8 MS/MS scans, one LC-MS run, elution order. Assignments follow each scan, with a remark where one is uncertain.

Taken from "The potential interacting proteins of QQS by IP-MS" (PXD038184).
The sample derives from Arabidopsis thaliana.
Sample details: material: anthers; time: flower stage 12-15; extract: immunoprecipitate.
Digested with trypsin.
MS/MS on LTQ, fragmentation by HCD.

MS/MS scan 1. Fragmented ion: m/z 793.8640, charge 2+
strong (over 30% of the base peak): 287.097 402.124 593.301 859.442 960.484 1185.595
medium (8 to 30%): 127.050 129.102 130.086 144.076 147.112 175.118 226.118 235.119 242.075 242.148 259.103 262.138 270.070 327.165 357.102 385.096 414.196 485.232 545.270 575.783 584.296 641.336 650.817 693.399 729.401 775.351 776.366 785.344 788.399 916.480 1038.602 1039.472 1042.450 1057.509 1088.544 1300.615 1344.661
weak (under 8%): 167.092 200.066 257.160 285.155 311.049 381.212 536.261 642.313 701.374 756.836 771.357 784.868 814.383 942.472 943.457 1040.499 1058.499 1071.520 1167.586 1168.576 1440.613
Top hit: (+57.02)-NDDPQTASRPWDK
Probability: 50%
Other candidates: ND(+57.02)DPQTASRPWDK - 20%
The fragments leave the site open.
What each peak is, assuming the first:
m/z 129.102: y1-18
m/z 130.086: y1-17
m/z 144.076: a1
m/z 147.112: y1
m/z 226.118: int(PQ)
m/z 259.103: a2
m/z 262.138: y2
m/z 270.070: b2-17
m/z 287.097: b2
m/z 327.165: int(PQT)
m/z 385.096: b3-17
m/z 402.124: b3
m/z 485.232: int(PQTAS)
m/z 536.261: y9-17^2
m/z 545.270: y4
m/z 584.296: y10-18^2
m/z 593.301: y10^2
m/z 641.336: int(PQTASR)
m/z 650.817: y11^2
m/z 701.374: y5
m/z 785.344: precursor-17^2
m/z 788.399: y6
m/z 859.442: y7
m/z 942.472: y8-18
m/z 943.457: y8-17
m/z 960.484: y8
m/z 1042.450: b9
m/z 1071.520: y9-17
m/z 1088.544: y9
m/z 1167.586: y10-18
m/z 1168.576: y10-17
m/z 1185.595: y10
m/z 1300.615: y11
m/z 1440.613: b12

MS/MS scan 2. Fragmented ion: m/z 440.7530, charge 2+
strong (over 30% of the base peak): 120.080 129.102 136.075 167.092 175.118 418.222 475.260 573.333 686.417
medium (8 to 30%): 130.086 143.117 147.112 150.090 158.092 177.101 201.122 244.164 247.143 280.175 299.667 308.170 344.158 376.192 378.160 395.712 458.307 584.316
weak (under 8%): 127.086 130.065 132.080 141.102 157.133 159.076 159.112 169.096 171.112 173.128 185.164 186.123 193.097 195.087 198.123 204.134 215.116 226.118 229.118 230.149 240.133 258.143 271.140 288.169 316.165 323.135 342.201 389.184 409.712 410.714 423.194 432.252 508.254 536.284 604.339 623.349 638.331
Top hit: H(+57.02)IDILGR
Probability: 60%
Other candidates: (+57.02)-HIDILGR - 15%; (+57.02)-HLDLIGR - 15%
What each peak is, assuming the first:
m/z 158.092: y1-17
m/z 167.092: a1
m/z 175.118: y1
m/z 215.116: y2-17
m/z 280.175: a2
m/z 308.170: b2
m/z 342.201: int(IDI)
m/z 423.194: b3
m/z 458.307: y4
m/z 536.284: b4
m/z 573.333: y5
m/z 686.417: y6

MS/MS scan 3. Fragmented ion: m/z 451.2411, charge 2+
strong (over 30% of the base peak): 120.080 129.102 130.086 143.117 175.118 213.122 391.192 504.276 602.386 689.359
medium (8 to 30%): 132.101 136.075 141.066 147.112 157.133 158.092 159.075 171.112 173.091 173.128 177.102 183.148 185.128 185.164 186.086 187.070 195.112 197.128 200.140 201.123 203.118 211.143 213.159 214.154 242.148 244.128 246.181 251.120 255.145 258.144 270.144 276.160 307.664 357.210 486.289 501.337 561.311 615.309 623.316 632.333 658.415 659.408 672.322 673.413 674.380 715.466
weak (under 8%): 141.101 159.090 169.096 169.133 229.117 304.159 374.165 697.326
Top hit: (+27.99)-ALGQISER
Probability: 85%
Other candidates: none found
Mass error: +1.3 ppm
Matched intensity: 38%
Bond coverage: 6 of 7
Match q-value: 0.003
What each peak is:
m/z 158.092: y1-17
m/z 175.118: y1
m/z 185.128: a2
m/z 195.112: b2-18
m/z 213.122: b2
m/z 242.148: a3
m/z 244.128: y4-17^2
m/z 270.144: b3
m/z 304.159: y2
m/z 307.664: y5-18^2
m/z 374.165: y3-17
m/z 391.192: y3
m/z 504.276: y4
m/z 615.309: y5-17
m/z 632.333: y5
m/z 672.322: y6-17
m/z 689.359: y6

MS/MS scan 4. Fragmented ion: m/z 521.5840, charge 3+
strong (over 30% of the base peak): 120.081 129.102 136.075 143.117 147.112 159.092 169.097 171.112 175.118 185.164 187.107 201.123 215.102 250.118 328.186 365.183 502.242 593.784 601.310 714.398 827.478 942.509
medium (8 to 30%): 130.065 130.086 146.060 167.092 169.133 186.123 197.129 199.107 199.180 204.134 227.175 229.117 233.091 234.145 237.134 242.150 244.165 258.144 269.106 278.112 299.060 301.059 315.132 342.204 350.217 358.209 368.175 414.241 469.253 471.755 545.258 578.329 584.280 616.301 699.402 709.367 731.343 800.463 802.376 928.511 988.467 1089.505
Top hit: NYVPTWAFDH(+57.02)QK
Probability: 75%
Other candidates: none found
What each peak is:
m/z 120.081: imm F
m/z 129.102: y1-18
m/z 130.086: y1-17
m/z 136.075: imm Y
m/z 147.112: y1
m/z 159.092: imm W
m/z 250.118: a2
m/z 258.144: y2-17
m/z 278.112: b2
m/z 469.253: y3
m/z 545.258: y8^2
m/z 584.280: y4
m/z 593.784: y9^2
m/z 731.343: y5
m/z 802.376: y6
m/z 988.467: y7
m/z 1089.505: y8

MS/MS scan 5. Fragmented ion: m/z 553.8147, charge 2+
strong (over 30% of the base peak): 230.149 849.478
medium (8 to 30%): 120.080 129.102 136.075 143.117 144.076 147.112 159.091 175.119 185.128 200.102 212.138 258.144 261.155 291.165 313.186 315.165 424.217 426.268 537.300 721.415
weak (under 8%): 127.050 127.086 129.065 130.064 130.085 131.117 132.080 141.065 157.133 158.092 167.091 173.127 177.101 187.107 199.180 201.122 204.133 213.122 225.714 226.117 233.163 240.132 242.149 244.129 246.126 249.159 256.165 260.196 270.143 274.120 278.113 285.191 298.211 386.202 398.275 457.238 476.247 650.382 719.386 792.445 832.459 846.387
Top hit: (+57.02)-SLGAAIIYNK
Probability: 65%
Other candidates: none found
What each peak is:
m/z 129.065: int(GA)
m/z 129.102: y1-18
m/z 130.085: y1-17
m/z 136.075: imm Y
m/z 147.112: y1
m/z 157.133: int(AI-28)
m/z 185.128: int(AI)
m/z 200.102: int(GAA)
m/z 230.149: a2
m/z 240.132: b2-18
m/z 242.149: int(LGA)
m/z 244.129: y2-17
m/z 256.165: int(AAI)
m/z 258.144: b2
m/z 261.155: y2
m/z 278.113: int(YN)
m/z 298.211: int(AII)
m/z 313.186: int(LGAA)
m/z 315.165: b3
m/z 386.202: b4
m/z 424.217: y3
m/z 457.238: b5
m/z 537.300: y4
m/z 650.382: y5
m/z 721.415: y6
m/z 832.459: y8-17
m/z 849.478: y8

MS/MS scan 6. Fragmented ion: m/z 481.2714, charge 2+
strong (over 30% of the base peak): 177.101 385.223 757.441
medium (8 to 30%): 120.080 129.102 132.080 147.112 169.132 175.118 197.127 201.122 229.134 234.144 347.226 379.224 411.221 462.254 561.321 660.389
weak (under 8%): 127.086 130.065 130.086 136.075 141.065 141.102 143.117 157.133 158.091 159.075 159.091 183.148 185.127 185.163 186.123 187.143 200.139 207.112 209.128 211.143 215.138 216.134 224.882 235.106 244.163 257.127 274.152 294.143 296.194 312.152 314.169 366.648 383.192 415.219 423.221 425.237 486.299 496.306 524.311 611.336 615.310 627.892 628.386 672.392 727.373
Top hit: (+57.02)-FPVVDLSK
Probability: 85%
Other candidates: none found
Mass error: +0.2 ppm
Matched intensity: 62%
Bond coverage: 7 of 7
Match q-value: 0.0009
What each peak is:
m/z 120.080: imm F
m/z 129.102: y1-18
m/z 130.086: y1-17
m/z 147.112: y1
m/z 169.132: int(PV-28)
m/z 177.101: a1
m/z 197.127: int(PV)
m/z 201.122: int(LS)
m/z 216.134: y2-18
m/z 234.144: y2
m/z 274.152: a2
m/z 296.194: int(PVV)
m/z 314.169: int(VVD)
m/z 347.226: y3
m/z 379.224: y7^2
m/z 411.221: int(PVVD)
m/z 415.219: int(VDLS)
m/z 462.254: y4
m/z 561.321: y5
m/z 611.336: int(PVVDLS)
m/z 615.310: b5
m/z 660.389: y6
m/z 757.441: y7

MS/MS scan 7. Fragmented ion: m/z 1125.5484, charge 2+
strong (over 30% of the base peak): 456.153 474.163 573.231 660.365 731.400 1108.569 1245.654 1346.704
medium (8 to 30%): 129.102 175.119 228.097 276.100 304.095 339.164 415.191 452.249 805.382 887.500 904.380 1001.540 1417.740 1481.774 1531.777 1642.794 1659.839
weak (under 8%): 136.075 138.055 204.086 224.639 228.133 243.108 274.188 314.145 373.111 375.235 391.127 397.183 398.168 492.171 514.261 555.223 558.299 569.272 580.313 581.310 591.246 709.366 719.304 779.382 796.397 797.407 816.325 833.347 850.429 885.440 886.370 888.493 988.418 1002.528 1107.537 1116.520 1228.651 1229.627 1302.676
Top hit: (+57.02)-DMSTVQNATPFNGVAPSTTVR
Probability: 40%
Other candidates: D(+57.02)MSTVQNATPFNGVAPSTTVR - 30%
The fragments leave the site open.
What each peak is, assuming the first:
m/z 175.119: y1
m/z 228.133: int(VQ)
m/z 243.108: int(QN)
m/z 274.188: y2
m/z 276.100: a2
m/z 304.095: b2
m/z 314.145: int(QNA)
m/z 373.111: b3-18
m/z 375.235: y3
m/z 391.127: b3
m/z 415.191: int(QNAT)
m/z 474.163: b4-18
m/z 492.171: b4
m/z 573.231: b5-18
m/z 591.246: b5
m/z 660.365: y6
m/z 709.366: y14^2
m/z 719.304: b6
m/z 731.400: y7
m/z 816.325: b7-17
m/z 833.347: b7
m/z 886.370: b8-18
m/z 887.500: y9
m/z 904.380: b8
m/z 988.418: b9-17
m/z 1001.540: y10
m/z 1116.520: precursor-18^2
m/z 1245.654: y12
m/z 1346.704: y13
m/z 1417.740: y14
m/z 1531.777: y15
m/z 1642.794: y16-17
m/z 1659.839: y16

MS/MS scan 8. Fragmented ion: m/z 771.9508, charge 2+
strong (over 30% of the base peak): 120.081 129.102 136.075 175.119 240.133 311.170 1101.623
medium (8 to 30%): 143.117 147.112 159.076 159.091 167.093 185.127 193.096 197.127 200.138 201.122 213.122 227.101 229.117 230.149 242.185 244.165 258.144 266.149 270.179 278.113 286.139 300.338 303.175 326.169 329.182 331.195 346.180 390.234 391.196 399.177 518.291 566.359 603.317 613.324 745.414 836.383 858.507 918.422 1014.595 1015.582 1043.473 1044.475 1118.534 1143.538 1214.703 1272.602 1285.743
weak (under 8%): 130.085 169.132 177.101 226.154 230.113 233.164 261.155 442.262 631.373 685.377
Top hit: (+57.02)-VTALSGVLNLQGSVK
Probability: 35%
Other candidates: none found
What each peak is:
m/z 129.102: a1
m/z 130.085: y1-17
m/z 147.112: y1
m/z 185.127: int(AL)
m/z 201.122: int(LS)
m/z 230.149: a2
m/z 240.133: b2-18
m/z 258.144: b2
m/z 270.179: int(GVL)
m/z 311.170: b3-18
m/z 329.182: b3
m/z 390.234: y4
m/z 442.262: b4
m/z 518.291: y5
m/z 631.373: y6
m/z 685.377: b7
m/z 745.414: y7
m/z 858.507: y8
m/z 1014.595: y10
m/z 1101.623: y11
m/z 1214.703: y12
m/z 1285.743: y13